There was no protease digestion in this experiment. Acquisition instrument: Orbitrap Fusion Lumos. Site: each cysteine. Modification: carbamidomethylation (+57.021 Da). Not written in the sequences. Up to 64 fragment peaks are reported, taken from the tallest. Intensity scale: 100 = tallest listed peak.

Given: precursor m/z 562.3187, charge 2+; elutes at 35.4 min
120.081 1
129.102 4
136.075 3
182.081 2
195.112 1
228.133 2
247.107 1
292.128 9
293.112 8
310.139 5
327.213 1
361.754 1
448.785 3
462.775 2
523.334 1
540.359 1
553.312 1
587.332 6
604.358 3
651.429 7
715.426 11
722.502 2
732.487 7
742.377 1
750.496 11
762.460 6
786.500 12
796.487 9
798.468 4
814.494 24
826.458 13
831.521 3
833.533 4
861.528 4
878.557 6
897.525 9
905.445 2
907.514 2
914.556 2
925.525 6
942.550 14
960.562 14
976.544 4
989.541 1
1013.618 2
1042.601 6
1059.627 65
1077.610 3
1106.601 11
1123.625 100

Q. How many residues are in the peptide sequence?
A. Residues: 9.

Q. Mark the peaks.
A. 182.081: y1, 310.139: y2, 327.213: b3, 587.332: b5, 715.426: b6, 814.494: b7, 942.550: b8, 292.128: y2-H2O, 293.112: y2-NH3, 523.334: b5-CH4SO, 651.429: b6-CH4SO, 750.496: b7-CH4SO, 796.487: b7-H2O, 878.557: b8-CH4SO, 925.525: b8-NH3, 462.775: b8-H2O²⁺, 786.500: a7, 914.556: a8, 553.312: prec-H2O²⁺, 1123.625: prec, 136.075: immonium Y

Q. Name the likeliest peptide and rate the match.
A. LGRLM(ox)KVQY
Assignment confidence: 0.99
Alternative assignments: -

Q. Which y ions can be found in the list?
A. y1 and y2.

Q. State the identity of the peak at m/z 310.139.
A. The peak at m/z 310.139 is assigned to y2, which represents the last 2 residues (QY), charge 1+.